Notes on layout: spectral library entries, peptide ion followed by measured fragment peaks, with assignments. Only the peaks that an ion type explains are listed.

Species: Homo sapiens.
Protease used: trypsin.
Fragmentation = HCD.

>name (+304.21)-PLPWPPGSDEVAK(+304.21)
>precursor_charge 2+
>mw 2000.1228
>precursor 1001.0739
305.215   363 (tag ion)
374.274   91 (a(1))
451.321   424 (y(1))
454.193   66 (int. PPGSD)
487.357   525 (a(2))
515.352   999 (b(2))
522.358   323 (y(2))
602.331   229 (y(9) 2+)
602.832   306 (y(9) 2+ 13C)
612.404   112 (b(3))
621.425   90 (y(3))
750.465   113 (y(4))
770.488   414 (a(4))
798.483   331 (b(4))
1009.547   84 (y(7))
1010.552   89 (y(7) 13C)
1106.600   209 (y(8))
1107.604   257 (y(8) 13C)
1203.654   710 (y(9))
END
Match confidence: 0.99